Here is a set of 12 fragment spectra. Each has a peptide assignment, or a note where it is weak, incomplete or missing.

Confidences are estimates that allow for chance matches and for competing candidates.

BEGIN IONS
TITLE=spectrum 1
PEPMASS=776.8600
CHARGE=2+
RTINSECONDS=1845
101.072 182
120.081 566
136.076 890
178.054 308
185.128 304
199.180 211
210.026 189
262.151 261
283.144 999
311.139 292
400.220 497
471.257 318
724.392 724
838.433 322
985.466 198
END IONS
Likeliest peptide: FYEQM(+15.99)NGPVAGASR(+10.01)
Estimated confidence: near certain, 99%
Mass error: +2.5 ppm; Cleavages seen: 7 of 13
Interpreted peaks: 101.07 immonium Q, 120.08 immonium F, 136.08 immonium Y, 185.13 y1, 283.14 a2, 311.14 b2, 400.22 y4, 471.26 y5, 724.39 y8, 838.43 y9, 985.47 y10

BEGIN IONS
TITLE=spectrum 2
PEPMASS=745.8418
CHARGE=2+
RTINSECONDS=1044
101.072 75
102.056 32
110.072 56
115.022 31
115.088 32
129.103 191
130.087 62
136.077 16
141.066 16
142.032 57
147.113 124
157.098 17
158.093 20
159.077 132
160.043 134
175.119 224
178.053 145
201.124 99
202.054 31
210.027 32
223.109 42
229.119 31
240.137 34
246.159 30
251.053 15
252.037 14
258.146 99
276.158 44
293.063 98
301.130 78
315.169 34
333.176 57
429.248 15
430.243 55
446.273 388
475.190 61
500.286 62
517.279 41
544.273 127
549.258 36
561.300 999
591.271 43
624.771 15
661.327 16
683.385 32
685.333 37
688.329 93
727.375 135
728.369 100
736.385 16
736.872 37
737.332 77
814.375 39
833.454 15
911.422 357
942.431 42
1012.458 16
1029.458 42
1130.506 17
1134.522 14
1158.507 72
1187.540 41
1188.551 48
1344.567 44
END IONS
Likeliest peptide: DLQGRDEQSEE(+57.02)K
Estimated confidence: likely, 70%
Runners-up: DLQGRDEQSE(+57.02)EK (long shot, 5%)
Interpreted peaks (first sequence): 101.07 immonium Q, 102.06 immonium E, 129.10 y1-18, 130.09 y1-17, 147.11 y1, 201.12 a2, 229.12 b2, 315.17 y2-18, 333.18 y2, 549.26 y4, 685.33 b6, 688.33 y11^2+, 737.33 prec-17^2+, 814.38 b7, 942.43 b8, 1029.46 b9, 1130.51 a10, 1134.52 y9, 1158.51 b10, 1344.57 b11

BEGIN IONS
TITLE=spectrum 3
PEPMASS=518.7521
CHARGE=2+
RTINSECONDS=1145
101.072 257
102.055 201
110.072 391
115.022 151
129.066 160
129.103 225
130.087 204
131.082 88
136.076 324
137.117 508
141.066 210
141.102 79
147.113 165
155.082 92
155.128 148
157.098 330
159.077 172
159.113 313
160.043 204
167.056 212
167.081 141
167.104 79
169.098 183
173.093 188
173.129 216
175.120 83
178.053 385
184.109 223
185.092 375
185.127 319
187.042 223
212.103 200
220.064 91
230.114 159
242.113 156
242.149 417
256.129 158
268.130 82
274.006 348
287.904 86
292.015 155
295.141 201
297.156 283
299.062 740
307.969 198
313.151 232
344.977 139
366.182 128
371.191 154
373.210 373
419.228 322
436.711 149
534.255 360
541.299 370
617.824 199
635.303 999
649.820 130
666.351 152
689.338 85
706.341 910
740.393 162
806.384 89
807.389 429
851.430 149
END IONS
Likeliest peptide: AGTTATYEGR(+10.01)
Estimated confidence: near certain, 99%
Mass error: +3.5 ppm; Cleavages seen: 8 of 9
Interpreted peaks: 101.07 a2, 102.06 immonium E, 129.07 b2, 136.08 immonium Y, 185.13 y1, 212.10 b3-18, 230.11 b3, 242.15 y2, 313.15 b4-18, 371.19 y3, 534.26 y4, 635.30 y5, 706.34 y6, 807.39 y7

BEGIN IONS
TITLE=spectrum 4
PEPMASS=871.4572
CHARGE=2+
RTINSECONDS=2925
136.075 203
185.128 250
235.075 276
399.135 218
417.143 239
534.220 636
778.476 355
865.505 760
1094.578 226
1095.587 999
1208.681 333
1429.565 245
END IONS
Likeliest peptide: EASM(+15.99)VITESPAALQLR(+10.01)
Estimated confidence: very likely, 90%
Mass error: +2.5 ppm; Cleavages seen: 5 of 15
Interpreted peaks: 185.13 y1, 235.08 int. SM(+15.99), 417.14 b4-18, 534.22 b5, 778.48 y7, 865.51 y8, 1095.59 y10, 1208.68 y11

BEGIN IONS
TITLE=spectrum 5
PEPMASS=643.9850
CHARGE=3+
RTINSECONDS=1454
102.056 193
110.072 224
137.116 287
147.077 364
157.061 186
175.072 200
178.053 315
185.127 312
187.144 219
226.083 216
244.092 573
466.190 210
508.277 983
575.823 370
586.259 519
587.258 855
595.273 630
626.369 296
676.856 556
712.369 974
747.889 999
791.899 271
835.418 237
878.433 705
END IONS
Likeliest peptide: SSSSSAASDTATSTQR(+10.01)PLR(+10.01)
Estimated confidence: very likely, 90%
Mass error: +1.5 ppm; Cleavages seen: 6 of 18
Interpreted peaks: 147.08 a2, 157.06 b2-18, 175.07 b2, 185.13 y1, 244.09 b3-18, 575.82 y10^2+, 676.86 y12^2+, 712.37 y13^2+, 747.89 y14^2+, 878.43 y17^2+

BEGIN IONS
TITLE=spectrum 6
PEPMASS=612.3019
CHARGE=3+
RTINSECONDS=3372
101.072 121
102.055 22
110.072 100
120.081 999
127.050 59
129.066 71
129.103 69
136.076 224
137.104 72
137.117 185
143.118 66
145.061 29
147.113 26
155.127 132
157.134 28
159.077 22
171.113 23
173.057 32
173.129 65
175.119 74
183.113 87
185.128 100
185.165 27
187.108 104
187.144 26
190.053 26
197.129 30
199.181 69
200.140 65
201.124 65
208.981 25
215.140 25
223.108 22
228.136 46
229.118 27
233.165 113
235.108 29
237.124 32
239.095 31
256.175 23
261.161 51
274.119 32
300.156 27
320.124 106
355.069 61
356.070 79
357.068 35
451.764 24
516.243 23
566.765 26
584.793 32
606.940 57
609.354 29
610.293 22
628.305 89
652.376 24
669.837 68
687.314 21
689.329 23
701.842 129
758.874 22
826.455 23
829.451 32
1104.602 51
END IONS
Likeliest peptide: GDFLFSSDHLIEM(+15.99)ATK(+8.01)
Estimated confidence: near certain, 99%
Mass error: +7.6 ppm; Cleavages seen: 7 of 15
Interpreted peaks: 102.06 immonium E, 110.07 immonium H, 120.08 immonium F, 137.12 y1-18, 145.06 a2, 155.13 y1, 173.06 b2, 256.18 y2, 320.12 b3, 584.79 y10^2+, 628.31 y11^2+, 652.38 y6-64, 701.84 y12^2+

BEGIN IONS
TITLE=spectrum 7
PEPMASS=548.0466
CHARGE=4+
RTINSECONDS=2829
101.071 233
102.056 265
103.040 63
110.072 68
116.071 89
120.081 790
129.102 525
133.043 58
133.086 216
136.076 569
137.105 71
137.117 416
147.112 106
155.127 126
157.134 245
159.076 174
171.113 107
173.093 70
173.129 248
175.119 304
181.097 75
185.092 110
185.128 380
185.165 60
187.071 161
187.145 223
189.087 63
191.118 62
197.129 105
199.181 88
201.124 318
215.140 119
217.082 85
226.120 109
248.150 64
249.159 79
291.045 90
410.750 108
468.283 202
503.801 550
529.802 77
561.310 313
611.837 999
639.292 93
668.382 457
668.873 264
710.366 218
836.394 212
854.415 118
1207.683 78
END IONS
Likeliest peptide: QK(+8.01)EFDPTITDASLSLPSR(+10.01)R(+10.01)
Estimated confidence: very likely, 90%
Mass error: +4.1 ppm; Cleavages seen: 6 of 18
Interpreted peaks: 101.07 a1, 102.06 immonium E, 120.08 immonium F, 159.08 int. AS, 173.13 int. SL-28, 185.09 int. PS, 185.13 y1, 187.07 int. DA, 187.15 int. TI-28, 189.09 int. TD-28, 197.13 int. TI-18, 201.12 int. SL, 215.14 int. TI, 217.08 int. TD, 248.15 b2-17, 468.28 y8^2+, 503.80 y9^2+, 561.31 y10^2+, 611.84 y11^2+, 639.29 b5-17, 668.38 y12^2+, 854.42 b7

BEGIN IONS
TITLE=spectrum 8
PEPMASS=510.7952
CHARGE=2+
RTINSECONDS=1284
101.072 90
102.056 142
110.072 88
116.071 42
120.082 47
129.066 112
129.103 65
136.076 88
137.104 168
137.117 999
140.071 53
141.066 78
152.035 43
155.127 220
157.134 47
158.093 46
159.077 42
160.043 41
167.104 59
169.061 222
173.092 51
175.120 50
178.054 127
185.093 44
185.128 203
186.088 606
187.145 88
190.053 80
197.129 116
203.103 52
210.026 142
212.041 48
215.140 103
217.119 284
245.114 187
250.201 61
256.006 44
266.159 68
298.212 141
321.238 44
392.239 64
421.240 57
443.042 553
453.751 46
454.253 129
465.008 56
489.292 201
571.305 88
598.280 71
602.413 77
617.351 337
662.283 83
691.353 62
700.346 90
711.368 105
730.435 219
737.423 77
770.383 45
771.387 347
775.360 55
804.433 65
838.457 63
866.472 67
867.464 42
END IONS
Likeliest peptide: no confident match

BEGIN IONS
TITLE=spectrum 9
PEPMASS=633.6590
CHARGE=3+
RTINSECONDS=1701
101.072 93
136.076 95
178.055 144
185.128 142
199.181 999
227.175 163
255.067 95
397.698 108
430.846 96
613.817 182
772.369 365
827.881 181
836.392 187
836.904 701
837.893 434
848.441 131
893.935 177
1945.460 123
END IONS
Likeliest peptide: LLETTDR(+10.01)PDGHQNNLR(+10.01)
Estimated confidence: very likely, 90%
Mass error: +2.2 ppm; Cleavages seen: 5 of 15
Interpreted peaks: 101.07 immonium Q, 185.13 y1, 199.18 a2, 227.18 b2, 613.82 y10^2+, 772.37 y13^2+, 827.88 y14-18^2+, 836.90 y14^2+, 848.44 y7

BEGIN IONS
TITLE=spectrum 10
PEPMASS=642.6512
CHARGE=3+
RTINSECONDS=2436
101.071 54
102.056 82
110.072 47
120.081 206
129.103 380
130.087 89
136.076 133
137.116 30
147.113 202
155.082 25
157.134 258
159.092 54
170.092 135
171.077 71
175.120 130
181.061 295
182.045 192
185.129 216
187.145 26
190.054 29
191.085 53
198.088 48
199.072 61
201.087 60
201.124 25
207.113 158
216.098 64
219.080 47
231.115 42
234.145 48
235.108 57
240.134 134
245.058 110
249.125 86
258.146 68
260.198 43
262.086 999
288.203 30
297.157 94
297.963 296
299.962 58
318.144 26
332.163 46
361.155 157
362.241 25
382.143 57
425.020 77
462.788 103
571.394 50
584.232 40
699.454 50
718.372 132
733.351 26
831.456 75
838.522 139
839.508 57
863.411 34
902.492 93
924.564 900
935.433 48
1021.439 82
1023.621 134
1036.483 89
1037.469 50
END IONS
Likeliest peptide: IAEFTTNLTEEEE(+57.02)KSK
Estimated confidence: long shot, 10%
Runners-up: IAEFTTNLTEE(+57.02)EEKSK (long shot, 10%); IAEFTTNLTEEE(+57.02)EKSK (long shot, 10%); IAEFTTNLTE(+57.02)EEEKSK (long shot, 10%)
Interpreted peaks (first sequence): 102.06 immonium E, 120.08 immonium F, 129.10 y1-18, 130.09 y1-17, 147.11 y1, 157.13 a2, 185.13 b2, 234.15 y2, 362.24 y3, 733.35 y12^2+, 935.43 y7, 1036.48 y8

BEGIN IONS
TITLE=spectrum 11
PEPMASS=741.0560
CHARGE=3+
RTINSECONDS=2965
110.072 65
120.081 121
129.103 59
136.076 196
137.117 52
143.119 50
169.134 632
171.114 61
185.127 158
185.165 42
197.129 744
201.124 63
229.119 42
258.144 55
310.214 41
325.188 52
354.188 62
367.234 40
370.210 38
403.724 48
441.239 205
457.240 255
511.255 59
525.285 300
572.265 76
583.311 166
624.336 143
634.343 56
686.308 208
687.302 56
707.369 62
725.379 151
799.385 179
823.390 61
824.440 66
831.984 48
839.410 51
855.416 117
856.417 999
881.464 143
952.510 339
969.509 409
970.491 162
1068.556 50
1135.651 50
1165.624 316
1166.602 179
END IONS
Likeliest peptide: VQ(+0.98)RDIPM(+15.99)PLVSSGVEHGNLR
Estimated confidence: long shot, 35%
Runners-up: VQRDIPM(+15.99)PLVSSGVEHGNLR at M+1 (long shot, 15%)
Interpreted peaks (first sequence): 110.07 immonium H, 201.12 a2, 229.12 b2, 354.19 y6-18^2+, 403.72 y7-18^2+, 441.24 y8^2+, 525.29 b9-18^2+, 634.34 y12^2+, 707.37 y6-18, 725.38 y6, 824.44 y7, 839.41 b7-18, 881.46 y8

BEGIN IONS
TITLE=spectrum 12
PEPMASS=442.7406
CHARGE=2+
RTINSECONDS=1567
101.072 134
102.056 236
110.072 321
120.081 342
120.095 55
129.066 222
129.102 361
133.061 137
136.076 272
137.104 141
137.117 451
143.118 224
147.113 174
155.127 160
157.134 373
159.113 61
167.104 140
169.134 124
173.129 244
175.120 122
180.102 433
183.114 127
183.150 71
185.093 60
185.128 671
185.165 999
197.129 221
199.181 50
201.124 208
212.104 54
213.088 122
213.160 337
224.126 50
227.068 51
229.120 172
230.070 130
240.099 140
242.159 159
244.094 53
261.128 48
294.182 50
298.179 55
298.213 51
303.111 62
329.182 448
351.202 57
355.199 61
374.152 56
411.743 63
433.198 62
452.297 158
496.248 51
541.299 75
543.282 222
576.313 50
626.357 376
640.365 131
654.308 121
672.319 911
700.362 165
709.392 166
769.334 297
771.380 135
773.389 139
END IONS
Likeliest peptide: LVEVDSGR(+10.01)
Estimated confidence: near certain, 98%
Mass error: +3.1 ppm; Cleavages seen: 5 of 7
Interpreted peaks: 102.06 immonium E, 185.13 y1, 185.17 a2, 213.16 b2, 329.18 y3, 543.28 y5, 654.31 y6-18, 672.32 y6, 700.36 b7, 771.38 y7

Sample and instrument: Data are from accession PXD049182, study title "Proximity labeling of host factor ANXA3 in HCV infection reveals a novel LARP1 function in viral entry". Sample conditions: organism: Homo sapiens; hepatitis C virus; strain: Huh7.5; material: cell lysate streptavidin pull-down; extract: biotinylated proteins, streptavidin enrichment, in-gel trypsin digest. The proteins underwent trypsin digestion. Which instrument and fragmentation? Q Exactive and HCD.